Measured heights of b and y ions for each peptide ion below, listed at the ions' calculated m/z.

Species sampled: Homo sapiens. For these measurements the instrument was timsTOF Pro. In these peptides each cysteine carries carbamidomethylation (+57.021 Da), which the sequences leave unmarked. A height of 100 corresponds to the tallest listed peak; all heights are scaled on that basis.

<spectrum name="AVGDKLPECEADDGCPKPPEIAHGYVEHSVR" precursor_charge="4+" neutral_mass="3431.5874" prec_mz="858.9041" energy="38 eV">
<masses>471.2562 542.2701 577.7887 584.3402 627.3209 643.2901 681.3930 700.8035 726.3893 795.9048 810.4356 859.9523 908.4786 970.4662 1083.5330 1170.5459 1590.8024</masses>
<heights>43 82 82 30 40 84 50 58 77 57 38 82 100 16 45 56 24</heights>
<assignment>"b5" "y9^2" "y10^2" "b6" "y5" "b12^2" "b7" "b13^2" "y6" "y14^2" "b8" "y15^2" "y16^2" "b9" "y9" "b11" "y14"</assignment>
</spectrum>

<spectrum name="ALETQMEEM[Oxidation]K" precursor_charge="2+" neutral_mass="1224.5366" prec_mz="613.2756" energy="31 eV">
<masses>314.1711 423.1908 683.2739 811.3325 912.3801 1041.4227</masses>
<heights>55 100 58 53 39 48</heights>
<assignment>"b3" "y3" "y5" "y6" "y7" "y8"</assignment>
</spectrum>

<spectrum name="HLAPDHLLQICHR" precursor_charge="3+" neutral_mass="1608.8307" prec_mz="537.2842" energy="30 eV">
<masses>251.1503 336.1666 472.2085 534.2671 538.7927 644.8326 671.3260 680.3511 713.3511 784.4100 826.4352 939.5193</masses>
<heights>39 66 37 53 47 51 54 65 49 22 100 29</heights>
<assignment>"b2" "b6^2" "y3" "b5" "y8^2" "y10^2" "b6" "y11^2" "y5" "b7" "y6" "y7"</assignment>
</spectrum>

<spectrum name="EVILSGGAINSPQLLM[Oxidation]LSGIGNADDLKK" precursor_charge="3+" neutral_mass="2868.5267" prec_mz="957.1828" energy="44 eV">
<masses>342.2024 455.2864 599.3399 689.3558 860.4472 914.9955 958.5115 973.5313 1015.5330 1030.5527 1117.5848 1164.6150 1208.1310 1377.7042</masses>
<heights>81 73 31 7 52 100 43 54 70 50 47 55 69 17</heights>
<assignment>"b3" "b4" "b6" "y13^2" "y8" "y17^2" "y18^2" "y9" "y19^2" "y10" "y11" "y23^2" "y24^2" "y13"</assignment>
</spectrum>

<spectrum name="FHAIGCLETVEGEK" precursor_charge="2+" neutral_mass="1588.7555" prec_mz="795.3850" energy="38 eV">
<masses>285.1346 356.1717 462.2195 469.2558 526.2772 662.3356 686.3079 904.4622 928.4346 1029.4822 1064.4928 1121.5143 1234.5984 1257.5933 1305.6355</masses>
<heights>64 92 75 100 74 79 43 28 60 59 8 46 50 59 60</heights>
<assignment>"b2" "b3" "y4" "b4" "b5" "y6" "b6" "y8" "b8" "b9" "y9" "y10" "y11" "b11" "y12"</assignment>
</spectrum>

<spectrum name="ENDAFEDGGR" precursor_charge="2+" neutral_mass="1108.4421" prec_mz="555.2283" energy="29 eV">
<masses>289.1619 359.1198 404.1888 533.2314 680.2998 751.3369 866.3639</masses>
<heights>82 99 100 96 63 23 50</heights>
<assignment>"y3" "b3" "y4" "y5" "y6" "y7" "y8"</assignment>
</spectrum>

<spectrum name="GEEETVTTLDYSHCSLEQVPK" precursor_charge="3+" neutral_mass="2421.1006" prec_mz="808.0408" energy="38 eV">
<masses>645.2726 674.3217 800.4512 838.9011 889.4249 938.9591 960.4520 960.4819 989.4830 1089.9784 1118.5255 1184.5729</masses>
<heights>78 38 32 83 60 41 47 31 100 94 45 73</heights>
<assignment>"b6" "y11^2" "y7" "y14^2" "y15^2" "y16^2" "b9" "y8" "y17^2" "b19^2" "y19^2" "y10"</assignment>
</spectrum>

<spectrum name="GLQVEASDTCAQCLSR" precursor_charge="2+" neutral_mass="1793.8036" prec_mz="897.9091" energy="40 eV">
<masses>299.1714 527.2824 535.2657 598.3195 663.3243 685.3515 734.3614 901.4261 995.4397 1110.4667 1132.4939 1197.4987 1397.5784 1496.6469</masses>
<heights>100 77 87 79 63 92 82 58 29 19 55 60 74 26</heights>
<assignment>"b3" "b5" "y4" "b6" "y5" "b7" "y6" "b9" "y8" "y9" "b11" "y10" "y12" "y13"</assignment>
</spectrum>

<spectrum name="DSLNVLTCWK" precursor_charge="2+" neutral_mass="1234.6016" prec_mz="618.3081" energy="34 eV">
<masses>430.1932 493.2228 529.2617 594.2704 642.3457 707.3545 743.3934 806.4229 903.4241 920.4658</masses>
<heights>62 34 32 95 55 100 37 30 23 41</heights>
<assignment>"b4" "y3" "b5" "y4" "b6" "y5" "b7" "y6" "b8" "y7"</assignment>
</spectrum>

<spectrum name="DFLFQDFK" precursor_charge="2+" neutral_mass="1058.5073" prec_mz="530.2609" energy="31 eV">
<masses>294.1812 409.2082 537.2667 651.3137 684.3351 797.4192</masses>
<heights>34 82 67 69 45 100</heights>
<assignment>"y2" "y3" "y4" "b5" "y5" "y6"</assignment>
</spectrum>

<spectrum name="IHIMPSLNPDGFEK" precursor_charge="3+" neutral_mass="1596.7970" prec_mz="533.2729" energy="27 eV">
<masses>251.1503 364.2343 480.2453 495.2748 595.2722 679.3596 692.3250 792.4437 806.3679 906.4866 919.4520 1103.5367</masses>
<heights>67 100 51 72 40 43 62 37 41 51 41 34</heights>
<assignment>"b2" "b3" "y4" "b4" "y5" "b6" "y6" "b7" "y7" "b8" "y8" "y10"</assignment>
</spectrum>